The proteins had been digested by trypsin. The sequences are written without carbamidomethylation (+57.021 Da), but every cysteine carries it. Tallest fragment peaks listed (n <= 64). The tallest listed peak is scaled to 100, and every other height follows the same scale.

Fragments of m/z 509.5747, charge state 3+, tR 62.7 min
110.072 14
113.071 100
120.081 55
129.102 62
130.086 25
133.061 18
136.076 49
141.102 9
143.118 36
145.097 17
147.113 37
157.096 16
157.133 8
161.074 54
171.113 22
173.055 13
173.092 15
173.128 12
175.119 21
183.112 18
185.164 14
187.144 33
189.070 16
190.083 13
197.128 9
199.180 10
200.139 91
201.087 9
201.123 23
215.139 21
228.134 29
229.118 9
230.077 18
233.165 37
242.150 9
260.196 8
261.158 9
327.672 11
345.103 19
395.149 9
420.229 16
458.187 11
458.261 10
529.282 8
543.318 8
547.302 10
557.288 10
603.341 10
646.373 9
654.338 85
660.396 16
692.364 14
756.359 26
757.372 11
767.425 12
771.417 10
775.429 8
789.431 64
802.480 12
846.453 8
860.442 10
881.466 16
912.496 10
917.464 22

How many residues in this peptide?
Residues: 13.

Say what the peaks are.
imm H at 110.072 | y1-H2O at 129.102 | y1-NH3 at 130.086 | y1 at 147.113 | a2 at 161.074 | b2 at 189.070 | y2 at 260.196 | y5 2+ at 327.672 | internal NDD at 345.103 | internal PHC at 395.149 | y3 at 420.229 | internal NDDL at 458.187 | y4 at 557.288 | y5 at 654.338 | y6 at 767.425 | y7 at 881.466

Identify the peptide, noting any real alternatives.
GMNDDLNIPHCIK (almost certain)

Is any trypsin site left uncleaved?
Zero missed sites.

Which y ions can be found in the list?
y1, y2, y3, y4, y5, y6 and y7.

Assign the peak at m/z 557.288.
The ion observed at m/z 557.288 is y4. It represents the last 4 residues (HCIK), charge 1+.

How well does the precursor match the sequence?
The deviation from the calculated m/z of 509.5745 is +0.4 ppm.